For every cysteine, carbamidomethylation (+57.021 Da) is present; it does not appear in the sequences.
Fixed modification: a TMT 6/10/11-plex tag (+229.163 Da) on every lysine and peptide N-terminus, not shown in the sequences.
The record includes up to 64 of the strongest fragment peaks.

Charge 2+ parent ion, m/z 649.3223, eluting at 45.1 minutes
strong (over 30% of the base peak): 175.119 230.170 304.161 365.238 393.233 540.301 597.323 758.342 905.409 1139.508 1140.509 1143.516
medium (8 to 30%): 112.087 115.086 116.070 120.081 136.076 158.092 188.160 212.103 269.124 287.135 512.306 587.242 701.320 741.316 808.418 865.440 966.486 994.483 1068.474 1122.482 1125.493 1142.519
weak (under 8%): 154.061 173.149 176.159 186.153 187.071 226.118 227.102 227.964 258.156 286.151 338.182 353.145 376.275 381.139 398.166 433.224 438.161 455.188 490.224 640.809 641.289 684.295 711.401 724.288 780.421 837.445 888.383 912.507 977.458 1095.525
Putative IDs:
1. YFGPNGEER	almost certain, 99%
Modified residues: only the fixed ones | Molecular formula: C55[13C]4H85N14[15N]O18 | Calculated mass: 1296.6302 Da | Mass error: -0.1 ppm | Backbone bonds with an ion: 7 of 8 | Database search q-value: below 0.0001 | Neutral mass: 1296.630 Da
Interpreted peaks:
112.087	immonium R-NH3
120.081	immonium F
136.076	immonium Y
158.092	y1-NH3
175.119	y1
187.071	int. GE
212.103	int. PN
230.170	cleaved tag
269.124	int. GPN
286.151	y2-H2O
287.135	y2-NH3
304.161	y2
365.238	a1
393.233	b1
398.166	int. PNGE
490.224	y4
512.306	a2
540.301	b2
587.242	y5-NH3
597.323	b3
640.809	precursor-NH3++
684.295	y6-NH3
701.320	y6
741.316	y7-NH3
758.342	y7
780.421	a5
808.418	b5
837.445	a6
865.440	b6
888.383	y8-NH3
905.409	y8
966.486	a7
977.458	b7-NH3
994.483	b7

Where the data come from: Biological source: Drosophila melanogaster. Recorded for this sample: material: embryos; time: 18-24 h after egg laying; extract: anti-HA immunoprecipitation; mixed conditions: BRWD3-HA IP and Oregon-R control IP, 3 replicates each. Enzymatic digestion was performed using trypsin. These are HCD spectra acquired on Orbitrap Fusion.